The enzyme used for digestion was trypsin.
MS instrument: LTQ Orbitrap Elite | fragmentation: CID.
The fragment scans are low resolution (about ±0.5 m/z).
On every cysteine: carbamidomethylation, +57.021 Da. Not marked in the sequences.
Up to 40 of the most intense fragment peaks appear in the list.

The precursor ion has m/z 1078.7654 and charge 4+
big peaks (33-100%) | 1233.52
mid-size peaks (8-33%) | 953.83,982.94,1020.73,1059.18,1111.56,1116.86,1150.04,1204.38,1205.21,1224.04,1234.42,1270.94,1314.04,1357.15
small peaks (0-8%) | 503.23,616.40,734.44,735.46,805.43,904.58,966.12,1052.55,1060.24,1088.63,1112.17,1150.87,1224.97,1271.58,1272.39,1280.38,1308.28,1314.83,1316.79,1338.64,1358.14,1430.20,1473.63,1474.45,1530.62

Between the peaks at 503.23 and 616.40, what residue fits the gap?
Observed 113.17, residue mass 113.08, matched to leucine or isoleucine (L/I).

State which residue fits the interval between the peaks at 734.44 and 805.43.
The two peaks differ by 70.99; this matches alanine (A), residue mass 71.04.

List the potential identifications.
LMEEISYDASDLSGQNITIDADYVSKHLDALVADEDLSR
Match confidence: 99%
Lower-ranked matches: n/a

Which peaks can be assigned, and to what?
734.44 [y6+], 805.43 [y7+ +A], 904.58 [y8+ +V], 1088.63 [y10+ +AL], 1316.79 [y12+ +LD], 966.12 [y17++], 1059.18 [y19++ +AD], 1116.86 [y20++ +D], 1224.04 [y22++ +TI], 1280.38 [y23++ +I], 953.83 [y26+++ +GQN], 982.94 [y27+++ +S], 1150.04 [y32+++], 1204.38 [y33+++ +Y], 1270.94 [y35+++ +IS], 503.23 [b4+], 616.40 [b5+ +I], 1052.55 [b9+], 1357.15 [b25-H2O++], 1111.56 [y31+++ or a10+]